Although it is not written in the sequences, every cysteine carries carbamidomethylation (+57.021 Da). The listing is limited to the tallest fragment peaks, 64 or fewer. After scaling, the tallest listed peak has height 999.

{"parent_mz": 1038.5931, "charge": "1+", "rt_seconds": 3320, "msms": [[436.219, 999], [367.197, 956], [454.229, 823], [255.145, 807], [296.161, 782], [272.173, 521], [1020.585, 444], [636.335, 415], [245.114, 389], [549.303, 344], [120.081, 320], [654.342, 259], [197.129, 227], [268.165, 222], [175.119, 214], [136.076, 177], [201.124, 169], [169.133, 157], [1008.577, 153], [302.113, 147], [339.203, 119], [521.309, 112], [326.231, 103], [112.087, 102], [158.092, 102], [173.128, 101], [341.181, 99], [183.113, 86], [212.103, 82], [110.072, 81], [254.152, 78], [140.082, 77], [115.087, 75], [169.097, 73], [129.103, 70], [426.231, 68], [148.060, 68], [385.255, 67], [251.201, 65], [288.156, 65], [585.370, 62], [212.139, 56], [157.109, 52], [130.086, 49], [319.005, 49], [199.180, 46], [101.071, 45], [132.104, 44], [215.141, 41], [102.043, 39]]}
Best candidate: (-17.03)-QALASISLPR
Posterior probability: 0.99
Elemental formula: C46H79N13O14
Monoisotopic mass: 1037.5869 Da
Mass error: -1.1 ppm
Matched intensity: 65%
Backbone bonds with an ion: 6 of 9
Protein match: Myeloperoxidase (Mpo, P11247)
Location: 666-675
Measured neutral mass: 1037.586 Da
Order not fixed by the main ion series: Q1-L3, I6-S7
Matched peaks:
y1 175.119
y2 272.173
y3 385.255
y5 585.370
b3 296.161
b4 367.197
b5 454.229
b7 654.342
y1-H2O 157.109
b5-H2O 436.219
b6-H2O 549.303
b7-H2O 636.335
a3 268.165
a4 339.203
a5 426.231
precursor-H2O 1020.585
SI-CO internal 173.128
SI-H2O internal 183.113
SI internal 201.124
SIS internal 288.156
Imm-Q 101.071
Imm-R-NH3 112.087

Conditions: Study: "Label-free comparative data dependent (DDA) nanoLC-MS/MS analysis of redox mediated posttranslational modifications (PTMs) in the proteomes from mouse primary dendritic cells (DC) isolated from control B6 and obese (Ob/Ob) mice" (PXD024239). The biological material was derived from Mus musculus. Splenic dendritic cells (Flt3-L expanded) lysed; reduced (TCEP), alkylated (iodoacetamide), digested with Lys-C, trypsin and Glu-C; C18 desalted. Easy nLC 1000, 120 min gradient, Q Exactive HF positive DDA top15 HCD; technical duplicates. The proteins had been digested by trypsin. Spectra were acquired on Q Exactive HF.